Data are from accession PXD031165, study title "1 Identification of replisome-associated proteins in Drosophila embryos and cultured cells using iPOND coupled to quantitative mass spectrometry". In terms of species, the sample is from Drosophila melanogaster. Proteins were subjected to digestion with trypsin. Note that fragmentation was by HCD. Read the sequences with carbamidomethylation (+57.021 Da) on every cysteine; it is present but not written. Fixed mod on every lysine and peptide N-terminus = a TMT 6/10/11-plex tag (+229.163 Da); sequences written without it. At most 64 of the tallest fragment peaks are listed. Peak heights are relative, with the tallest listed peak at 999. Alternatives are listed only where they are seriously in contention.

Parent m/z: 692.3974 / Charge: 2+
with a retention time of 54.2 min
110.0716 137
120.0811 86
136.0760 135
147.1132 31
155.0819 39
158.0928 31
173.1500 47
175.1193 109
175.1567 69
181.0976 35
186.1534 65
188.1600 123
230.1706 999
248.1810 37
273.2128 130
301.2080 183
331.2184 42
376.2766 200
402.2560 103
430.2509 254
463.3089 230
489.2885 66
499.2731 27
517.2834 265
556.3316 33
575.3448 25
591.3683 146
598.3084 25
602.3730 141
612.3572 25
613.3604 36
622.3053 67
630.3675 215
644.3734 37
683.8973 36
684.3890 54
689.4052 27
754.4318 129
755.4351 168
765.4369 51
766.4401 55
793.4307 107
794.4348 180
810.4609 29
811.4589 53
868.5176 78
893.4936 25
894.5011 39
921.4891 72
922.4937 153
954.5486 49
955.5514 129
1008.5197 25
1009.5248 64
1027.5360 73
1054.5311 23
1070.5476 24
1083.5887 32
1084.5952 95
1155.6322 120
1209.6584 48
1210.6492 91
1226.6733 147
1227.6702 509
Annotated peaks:
136.0760: Y immonium
230.1706: intact tag
273.2128: a1
301.2080: b1
376.2766: y1
402.2560: a2
430.2509: b2
463.3089: y2
489.2885: a3
499.2731: b3-18
517.2834: b3
591.3683: y3
602.3730: a4
612.3572: b4-18
630.3675: b4
754.4318: y4
765.4369: a5
793.4307: b5
893.4936: a6
921.4891: b6
954.5486: y6
1008.5197: b7
1083.5887: y7
Rank 1: AESLYQSK
How sure: secure, 99%
Lower-ranked matches: none
Molecular formula: C56[13C]8H104N12[15N]2O19 | Calculated mass: 1382.7811 Da | Share of listed intensity explained: 52% | Bonds covered: 7 of 7 | From protein: Keratin, type II cytoskeletal 1 (KRT1, P04264) | Position in protein: 369-376 | Taxon: Homo sapiens | Measured neutral mass: 1382.780 Da | Order taken from the database: none